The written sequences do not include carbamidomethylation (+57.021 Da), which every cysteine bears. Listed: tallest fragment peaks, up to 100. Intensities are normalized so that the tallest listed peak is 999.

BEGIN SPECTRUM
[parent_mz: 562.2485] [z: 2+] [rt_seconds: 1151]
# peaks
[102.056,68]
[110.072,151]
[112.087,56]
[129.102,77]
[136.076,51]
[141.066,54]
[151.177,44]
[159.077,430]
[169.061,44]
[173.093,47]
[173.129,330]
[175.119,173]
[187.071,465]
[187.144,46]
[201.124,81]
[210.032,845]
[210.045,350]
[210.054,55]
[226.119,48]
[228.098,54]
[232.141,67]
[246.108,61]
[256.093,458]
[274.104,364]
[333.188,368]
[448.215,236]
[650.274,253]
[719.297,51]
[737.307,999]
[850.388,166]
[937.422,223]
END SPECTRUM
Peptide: DASLSSDDTGR
Reliability: 0.99
Modified residues: none | Matched intensity: 72% | Bonds covered: 8 of 10 | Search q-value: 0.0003 | Neutral mass: 1122.482 Da | Stretches of unproven order: D1-A2, S6-D7
Matched peaks:
112.087 → imm(R-NH3)
159.077 → a2
169.061 → b2-H2O
173.129 → int(SL-CO)
175.119 → y1
187.071 → b2
201.124 → int(SL)
232.141 → y2
246.108 → a3
256.093 → b3-H2O
274.104 → b3
333.188 → y3
448.215 → y4
650.274 → y6
719.297 → y7-H2O
737.307 → y7
850.388 → y8
937.422 → y9

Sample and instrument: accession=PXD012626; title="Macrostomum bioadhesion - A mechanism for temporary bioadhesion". Sample origin: Macrostomum lignano. Sample details: strain: DV1; material: tail tissue; extract: deglycosylated. Digestion enzyme: trypsin. Spectra were acquired by HCD fragmentation; the instrument was Q Exactive.